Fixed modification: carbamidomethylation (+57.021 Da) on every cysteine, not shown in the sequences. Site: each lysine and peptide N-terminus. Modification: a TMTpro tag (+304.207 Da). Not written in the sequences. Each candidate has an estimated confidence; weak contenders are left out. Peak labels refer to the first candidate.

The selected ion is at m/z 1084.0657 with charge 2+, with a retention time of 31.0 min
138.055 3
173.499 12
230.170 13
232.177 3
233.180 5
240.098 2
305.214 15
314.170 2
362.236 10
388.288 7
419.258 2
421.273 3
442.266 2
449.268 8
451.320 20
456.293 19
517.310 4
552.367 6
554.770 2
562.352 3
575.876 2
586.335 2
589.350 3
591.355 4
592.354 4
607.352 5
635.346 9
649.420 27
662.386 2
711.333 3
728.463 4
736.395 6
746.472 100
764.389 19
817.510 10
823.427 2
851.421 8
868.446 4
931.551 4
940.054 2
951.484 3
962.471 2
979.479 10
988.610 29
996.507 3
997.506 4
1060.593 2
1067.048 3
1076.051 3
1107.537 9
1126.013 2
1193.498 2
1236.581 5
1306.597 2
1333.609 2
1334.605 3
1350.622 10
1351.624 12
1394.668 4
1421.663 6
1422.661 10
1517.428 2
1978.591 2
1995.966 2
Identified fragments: 451.320 y1, 552.367 y2, 649.420 y3, 746.472 y4, 817.510 y5, 931.551 y6, 1060.593 y7, 362.236 b1, 449.268 b2, 635.346 b3, 764.389 b4, 851.421 b5, 979.479 b6, 1107.537 b7, 1236.581 b8, 1350.622 b9, 1421.663 b10, 728.463 y4-H2O, 421.273 a2, 607.352 a3, 736.395 a4, 823.427 a5, 951.484 a6, 305.214 intact tag, 1351.624 b9 M+1
Candidate sequences:
1. GSWESQQENAPPTK	very strong, 99%
Mods: only the fixed ones; Molecular formula: C82[13C]14H149N21[15N]4O31; Monoisotopic mass: 2166.1202 Da; Mass error: -1.6 ppm; Bond coverage: 13 of 13; Order not fixed by the main ion series: none

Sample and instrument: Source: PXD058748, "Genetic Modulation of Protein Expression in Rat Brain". The sample was sourced from Rattus norvegicus. The sample: material: whole brain. Enzymatic digestion was performed using trypsin. Mass spectrometer Orbitrap Fusion, fragmentation HCD.